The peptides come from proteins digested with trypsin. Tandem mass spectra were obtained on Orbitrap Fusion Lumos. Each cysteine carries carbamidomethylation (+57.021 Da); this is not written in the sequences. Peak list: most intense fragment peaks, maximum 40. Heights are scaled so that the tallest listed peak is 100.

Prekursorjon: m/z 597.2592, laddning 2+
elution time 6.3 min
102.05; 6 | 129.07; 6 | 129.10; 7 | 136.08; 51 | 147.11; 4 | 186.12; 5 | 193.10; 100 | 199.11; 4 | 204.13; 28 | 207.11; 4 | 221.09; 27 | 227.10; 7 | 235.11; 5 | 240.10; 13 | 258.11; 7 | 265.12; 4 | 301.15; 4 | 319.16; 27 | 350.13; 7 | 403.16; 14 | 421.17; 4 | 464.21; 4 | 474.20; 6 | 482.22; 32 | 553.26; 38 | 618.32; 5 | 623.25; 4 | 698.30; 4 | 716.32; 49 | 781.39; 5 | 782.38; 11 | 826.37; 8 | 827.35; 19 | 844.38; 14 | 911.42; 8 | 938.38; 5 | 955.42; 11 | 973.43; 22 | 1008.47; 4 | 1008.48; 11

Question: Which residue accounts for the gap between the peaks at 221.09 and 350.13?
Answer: The two peaks differ by 129.04; this matches glutamate (E), residue mass 129.04.

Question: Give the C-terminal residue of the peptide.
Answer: Residue: lysine (K).

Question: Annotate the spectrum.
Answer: {"y1 +K": 147.11, "y2 +G": 204.13, "y3 +D": 319.16, "y4 +Y": 482.22, "y5 +A": 553.26, "y6 +Y": 716.32, "y7 +Q": 844.38, "y8 +E": 973.43, "b2 +GY": 221.09, "b3 +E": 350.13, "y1-H2O": 129.10, "y2-H2O": 186.12, "y3-H2O": 301.15, "y4-H2O": 464.21, "y7-H2O": 826.37, "y7-NH3": 827.35, "y8-H2O": 955.42, "b5-H2O": 623.25, "a2": 193.10, "internal-YA-CO": 207.11, "internal-YA": 235.11, "internal-EQ-H2O": 240.10, "internal-EQ": 258.11, "internal-YEQ-H2O": 403.16, "internal-YEQ": 421.17, "E immonium": 102.05, "Y immonium": 136.08}

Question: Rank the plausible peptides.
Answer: GYEQYAYDGK
Estimated confidence: 0.99
Alternatives: none

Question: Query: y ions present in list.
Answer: y1, y2, y3, y4, y5, y6, y7 and y8.